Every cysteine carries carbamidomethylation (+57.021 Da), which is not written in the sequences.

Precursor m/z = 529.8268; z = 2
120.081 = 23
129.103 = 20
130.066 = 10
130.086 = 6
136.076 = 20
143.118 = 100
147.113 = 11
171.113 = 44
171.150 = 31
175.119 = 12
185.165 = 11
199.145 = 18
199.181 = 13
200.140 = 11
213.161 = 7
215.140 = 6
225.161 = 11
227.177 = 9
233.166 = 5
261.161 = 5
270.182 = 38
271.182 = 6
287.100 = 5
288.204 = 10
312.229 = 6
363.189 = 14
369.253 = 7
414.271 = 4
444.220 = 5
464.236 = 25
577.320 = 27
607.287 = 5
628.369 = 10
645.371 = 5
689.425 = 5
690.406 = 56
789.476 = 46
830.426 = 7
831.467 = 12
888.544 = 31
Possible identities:
  GIVVLITSQ[+0.9840]K	98%
Modifications: deamidation on Q9
Elemental formula: C48H87N11O15
Mass error: +0.7 ppm
Share of listed intensity explained: 75%
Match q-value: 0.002
Protein match: UPF0603 protein At1g54780, chloroplastic (At1g54780, Q9ZVL6)
Neutral mass: 1057.639 Da
Residues the ladder does not order: G1-I2, S8-Q9
Annotated peaks: 143.118 a2, 690.406 y6, 789.476 y7, 171.113 b2, 270.182 b3, 171.150 VV-CO internal, 888.544 y8, 577.320 y5, 464.236 y4, 129.103 y1-H2O, 199.145 VV internal, 363.189 y3, 199.181 LI-CO internal, 147.113 y1, 185.165 IV-CO internal, 227.177 LI internal, 213.161 IV internal, 369.253 b4, 312.229 IVV internal, 215.140 IT internal, 130.086 y1-NH3

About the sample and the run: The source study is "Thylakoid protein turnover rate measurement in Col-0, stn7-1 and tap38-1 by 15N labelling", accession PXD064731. The specimen is from Arabidopsis thaliana. Experimental condition: strain: Col-0; genotype: wild type; treatment: 15N metabolic labelling. Proteolytic enzyme: trypsin. The fragmentation method was HCD, and the measurements were made on Orbitrap Exploris 240.